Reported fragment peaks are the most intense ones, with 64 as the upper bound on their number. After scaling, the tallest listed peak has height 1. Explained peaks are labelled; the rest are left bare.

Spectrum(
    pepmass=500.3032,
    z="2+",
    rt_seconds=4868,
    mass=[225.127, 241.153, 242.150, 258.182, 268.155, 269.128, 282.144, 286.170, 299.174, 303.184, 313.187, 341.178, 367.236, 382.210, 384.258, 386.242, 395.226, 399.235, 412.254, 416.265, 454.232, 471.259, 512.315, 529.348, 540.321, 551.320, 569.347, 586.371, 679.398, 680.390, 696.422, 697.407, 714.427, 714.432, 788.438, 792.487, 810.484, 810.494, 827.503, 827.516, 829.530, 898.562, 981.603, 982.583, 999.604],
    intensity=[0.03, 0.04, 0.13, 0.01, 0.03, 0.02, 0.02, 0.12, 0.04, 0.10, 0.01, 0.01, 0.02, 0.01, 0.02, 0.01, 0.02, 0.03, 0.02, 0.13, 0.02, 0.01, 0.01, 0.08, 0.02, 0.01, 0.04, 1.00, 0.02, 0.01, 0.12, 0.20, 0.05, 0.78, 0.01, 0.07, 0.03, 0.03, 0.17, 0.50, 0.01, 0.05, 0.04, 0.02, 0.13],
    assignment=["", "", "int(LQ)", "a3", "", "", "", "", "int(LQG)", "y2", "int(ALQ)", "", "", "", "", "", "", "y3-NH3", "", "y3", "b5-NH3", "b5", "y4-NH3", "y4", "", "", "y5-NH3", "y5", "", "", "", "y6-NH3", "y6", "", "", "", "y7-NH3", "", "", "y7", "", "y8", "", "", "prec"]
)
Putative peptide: TALQGLLQR - 0.99
Molecular formula: C43H78N14O13
Theoretical neutral mass: 998.5873 Da
Error: +4.6 ppm
Cleavages seen: 7 of 8
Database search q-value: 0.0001

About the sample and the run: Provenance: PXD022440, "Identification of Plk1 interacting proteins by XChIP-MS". Source species: Xenopus laevis. Sample conditions: material: chromatin immunoprecipitate from sperm nuclei replicated in egg extract; extract: formaldehyde cross-linked chromatin immunoprecipitation, in-gel tryptic digest. The digestion used trypsin. Mass spectrometer used: TripleTOF 4600.